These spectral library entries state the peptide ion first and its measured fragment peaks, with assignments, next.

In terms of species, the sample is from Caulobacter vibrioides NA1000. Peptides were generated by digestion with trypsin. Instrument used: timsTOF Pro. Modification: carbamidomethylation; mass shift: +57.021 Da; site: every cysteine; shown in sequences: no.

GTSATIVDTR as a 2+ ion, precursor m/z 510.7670
pico m/z 236.105, int. 3
pico m/z 276.164, int. 22 (y2)
pico m/z 279.106, int. 3
pico m/z 281.123, int. 3
pico m/z 285.084, int. 3
pico m/z 293.116, int. 3
pico m/z 298.166, int. 3
pico m/z 302.676, int. 4
pico m/z 310.148, int. 4
pico m/z 320.144, int. 3
pico m/z 327.199, int. 10
pico m/z 335.232, int. 3
pico m/z 338.190, int. 4
pico m/z 342.637, int. 3
pico m/z 347.128, int. 4
pico m/z 348.140, int. 4
pico m/z 355.196, int. 3
pico m/z 356.157, int. 3
pico m/z 364.157, int. 3
pico m/z 366.745, int. 3
pico m/z 369.212, int. 3
pico m/z 373.162, int. 5
pico m/z 379.210, int. 4 (y7-H2O 2+)
pico m/z 382.169, int. 5
pico m/z 391.191, int. 7 (y3)
pico m/z 394.101, int. 5
pico m/z 400.718, int. 3
pico m/z 404.171, int. 5
pico m/z 409.180, int. 5
pico m/z 412.145, int. 4
pico m/z 418.188, int. 4 (b5)
pico m/z 422.280, int. 3
pico m/z 428.252, int. 3
pico m/z 428.705, int. 3
pico m/z 430.697, int. 3
pico m/z 441.234, int. 4
pico m/z 444.268, int. 5
pico m/z 452.707, int. 3
pico m/z 458.232, int. 5
pico m/z 464.747, int. 8
pico m/z 465.744, int. 3
pico m/z 478.232, int. 4
pico m/z 480.249, int. 3
pico m/z 482.170, int. 3
pico m/z 483.750, int. 3
pico m/z 484.698, int. 3
pico m/z 490.258, int. 51 (y4)
pico m/z 492.268, int. 3
pico m/z 495.250, int. 4
pico m/z 516.311, int. 3
pico m/z 532.283, int. 3
pico m/z 535.546, int. 4
pico m/z 581.292, int. 5
pico m/z 603.319, int. 5
pico m/z 603.344, int. 67 (y5)
pico m/z 613.350, int. 5
pico m/z 704.391, int. 100 (y6)
pico m/z 750.364, int. 3
pico m/z 757.415, int. 5 (y7-H2O)
pico m/z 757.464, int. 3
pico m/z 775.404, int. 4
pico m/z 775.424, int. 38 (y7)
pico m/z 844.443, int. 20 (y8-H2O)
pico m/z 862.462, int. 41 (y8)
Assignment confidence: very strong

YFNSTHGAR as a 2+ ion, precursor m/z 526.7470
pico m/z 248.111, int. 3
pico m/z 265.127, int. 3
pico m/z 266.115, int. 3
pico m/z 275.123, int. 2
pico m/z 283.120, int. 3
pico m/z 283.142, int. 42 (a2)
pico m/z 300.138, int. 2
pico m/z 303.172, int. 10 (y3)
pico m/z 311.136, int. 11 (b2)
pico m/z 318.113, int. 2
pico m/z 354.155, int. 2
pico m/z 354.167, int. 3
pico m/z 362.677, int. 4 (y7-H2O 2+)
pico m/z 363.669, int. 8
pico m/z 382.680, int. 2
pico m/z 397.173, int. 3
pico m/z 425.183, int. 4 (b3)
pico m/z 425.710, int. 3
pico m/z 434.726, int. 3
pico m/z 440.233, int. 26 (y4)
pico m/z 442.208, int. 5
pico m/z 443.199, int. 2
pico m/z 450.700, int. 3
pico m/z 469.740, int. 2
pico m/z 475.217, int. 2
pico m/z 483.753, int. 2
pico m/z 486.725, int. 2
pico m/z 500.739, int. 2
pico m/z 502.225, int. 2
pico m/z 506.175, int. 2
pico m/z 506.247, int. 2
pico m/z 513.215, int. 4
pico m/z 518.772, int. 2
pico m/z 541.282, int. 28 (y5)
pico m/z 558.234, int. 2
pico m/z 559.251, int. 3
pico m/z 566.230, int. 5
pico m/z 592.306, int. 2
pico m/z 593.295, int. 3
pico m/z 625.333, int. 4
pico m/z 627.304, int. 2
pico m/z 628.313, int. 52 (y6)
pico m/z 704.409, int. 3
pico m/z 706.331, int. 7
pico m/z 708.299, int. 5
pico m/z 715.302, int. 2
pico m/z 724.354, int. 8 (y7-H2O)
pico m/z 725.331, int. 23 (y7-NH3)
pico m/z 733.319, int. 3
pico m/z 739.387, int. 4
pico m/z 742.351, int. 14
pico m/z 742.358, int. 98 (y7)
pico m/z 753.322, int. 2
pico m/z 753.342, int. 2
pico m/z 871.412, int. 22 (y8-H2O)
pico m/z 874.371, int. 3
pico m/z 879.389, int. 2
pico m/z 889.426, int. 39 (y8)
pico m/z 889.439, int. 9
pico m/z 900.387, int. 4
pico m/z 901.402, int. 4
pico m/z 938.450, int. 9
pico m/z 1034.460, int. 30
pico m/z 1052.487, int. 100 (p)
Assignment confidence: very strong

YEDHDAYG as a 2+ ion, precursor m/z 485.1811
pico m/z 235.082, int. 2
pico m/z 239.100, int. 3 (y2)
pico m/z 253.090, int. 5
pico m/z 265.116, int. 4 (a2)
pico m/z 287.614, int. 1
pico m/z 293.112, int. 2 (b2)
pico m/z 302.123, int. 2
pico m/z 336.125, int. 2
pico m/z 343.623, int. 2
pico m/z 350.107, int. 3
pico m/z 364.124, int. 4 (int. EDH-H2O)
pico m/z 368.116, int. 17 (int. DHD)
pico m/z 382.133, int. 8 (int. EDH)
pico m/z 385.144, int. 2
pico m/z 408.141, int. 2 (b3)
pico m/z 439.154, int. 11 (int. DHDA)
pico m/z 479.148, int. 20
pico m/z 497.161, int. 22 (int. EDHD)
pico m/z 517.200, int. 7 (a4)
pico m/z 525.153, int. 3
pico m/z 540.209, int. 2
pico m/z 545.196, int. 5 (b4)
pico m/z 550.185, int. 12
pico m/z 562.222, int. 2 (y5)
pico m/z 568.198, int. 28
pico m/z 571.208, int. 2
pico m/z 574.211, int. 2
pico m/z 574.228, int. 5
pico m/z 584.207, int. 2
pico m/z 588.233, int. 3
pico m/z 596.190, int. 7
pico m/z 602.219, int. 12
pico m/z 615.203, int. 3
pico m/z 624.198, int. 7
pico m/z 635.243, int. 5
pico m/z 642.214, int. 8 (b5-H2O)
pico m/z 643.192, int. 4
pico m/z 659.241, int. 3 (y6-H2O)
pico m/z 660.221, int. 76 (b5)
pico m/z 663.238, int. 8
pico m/z 667.263, int. 1
pico m/z 677.251, int. 10 (y6)
pico m/z 685.254, int. 5
pico m/z 686.238, int. 2
pico m/z 695.239, int. 2
pico m/z 703.257, int. 24
pico m/z 703.265, int. 36 (a6)
pico m/z 706.279, int. 5
pico m/z 713.252, int. 7 (b6-H2O)
pico m/z 713.289, int. 2
pico m/z 714.238, int. 8
pico m/z 731.251, int. 11
pico m/z 731.259, int. 100 (b6)
pico m/z 778.258, int. 23
pico m/z 778.268, int. 4
pico m/z 788.281, int. 4 (y7-H2O)
pico m/z 806.290, int. 12 (y7)
pico m/z 821.309, int. 5
pico m/z 842.384, int. 2
pico m/z 848.302, int. 14
pico m/z 848.319, int. 2
pico m/z 866.328, int. 31 (a7)
pico m/z 894.323, int. 7 (b7)
pico m/z 953.452, int. 2
Assignment confidence: very strong